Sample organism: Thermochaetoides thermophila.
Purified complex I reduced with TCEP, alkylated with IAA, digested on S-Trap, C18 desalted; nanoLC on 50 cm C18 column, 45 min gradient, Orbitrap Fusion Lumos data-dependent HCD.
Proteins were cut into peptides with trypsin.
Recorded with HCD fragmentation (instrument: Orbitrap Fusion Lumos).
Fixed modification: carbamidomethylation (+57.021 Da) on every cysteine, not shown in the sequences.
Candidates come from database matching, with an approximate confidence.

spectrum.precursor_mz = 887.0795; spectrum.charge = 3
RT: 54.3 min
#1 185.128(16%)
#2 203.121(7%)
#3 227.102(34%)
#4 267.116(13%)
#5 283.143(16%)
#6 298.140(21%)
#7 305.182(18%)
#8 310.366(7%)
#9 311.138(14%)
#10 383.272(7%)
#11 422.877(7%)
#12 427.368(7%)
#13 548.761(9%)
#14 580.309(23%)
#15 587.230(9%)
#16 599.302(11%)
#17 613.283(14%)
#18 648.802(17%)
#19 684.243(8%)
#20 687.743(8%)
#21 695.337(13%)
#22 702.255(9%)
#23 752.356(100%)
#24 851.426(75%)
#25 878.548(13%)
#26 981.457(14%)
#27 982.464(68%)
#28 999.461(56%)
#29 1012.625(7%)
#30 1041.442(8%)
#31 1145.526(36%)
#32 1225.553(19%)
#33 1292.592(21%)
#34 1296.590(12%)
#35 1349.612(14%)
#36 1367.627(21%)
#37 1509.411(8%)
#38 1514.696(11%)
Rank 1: AILN(+0.98)GEGDDLPEAAFYMVGDFQSAK - highly likely, 90%
Molecular formula: C118H175N27O41S
Error: +0.3 ppm
Intensity explained: 80%
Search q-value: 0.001
Source protein: ATP synthase subunit beta (CTHT_0006240, G0RYC9)
Residues: 485-509
Order not fixed by the main ion series: A1-I2, L3-E6, G7-L10, P11-E12, F21-Q22, S23-K25
Annotation: b2+ 185.128, int(PE) 227.102, int(FY-CO) 283.143, int(PEA) 298.140, y3+ 305.182, int(FY) 311.138, y5+ 580.309, b6+ 599.302, y6+ 695.337, y7+ 752.356, y8+ 851.426, b10-H2O+ 981.457, y9+ 982.464, b10+ 999.461, y10+ 1145.526, b12+ 1225.553, y11+ 1292.592, b13+ 1296.590, b14-H2O+ 1349.612, b14+ 1367.627, b15+ 1514.696